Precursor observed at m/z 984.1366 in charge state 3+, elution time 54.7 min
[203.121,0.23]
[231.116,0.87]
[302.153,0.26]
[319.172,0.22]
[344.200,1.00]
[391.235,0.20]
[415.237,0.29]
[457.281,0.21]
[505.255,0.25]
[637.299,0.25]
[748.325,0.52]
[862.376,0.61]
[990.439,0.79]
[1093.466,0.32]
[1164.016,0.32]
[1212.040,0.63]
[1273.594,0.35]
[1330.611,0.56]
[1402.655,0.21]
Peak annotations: 319.172 (y3 +SGR), 505.255 (y4 +W), 862.376 (y8), 990.439 (y9 +Q), 1273.594 (y12 +PSV), 637.299 (y12++), 1330.611 (y13 +G), 1212.040 (y23++), 231.116 (b2 +MV), 344.200 (b3 +L), 457.281 (b4 +I), 203.121 (a2), 391.235 (internal-PPPV)
Possible peptides:
- MVLIAPPPVEDEEEAGPSVQNGGEWSGR (confidence 0.90)
Modifications: none
Error: +2.2 ppm
Intensity explained: 76%
Bonds covered: 10 of 27
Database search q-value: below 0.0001
Protein: Translation initiation factor IF-2 (CCNA_02719, A0A0H3CBA9)
Position in protein: 169-196
Species: Caulobacter vibrioides
Stretches of unproven order: M1-V2, P6-A15, P17-V19, N21-E24, S26-R28

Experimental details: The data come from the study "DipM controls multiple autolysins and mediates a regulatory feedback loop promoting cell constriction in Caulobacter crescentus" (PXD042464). The sample was sourced from Caulobacter vibrioides. The sample: strain: NA1000 derivative; material: cells; extract: anti-FLAG co-immunoprecipitation after formaldehyde crosslinking. The protein sample was treated with trypsin for digestion. Fragmentation was carried out by HCD, with Q Exactive Plus as the instrument.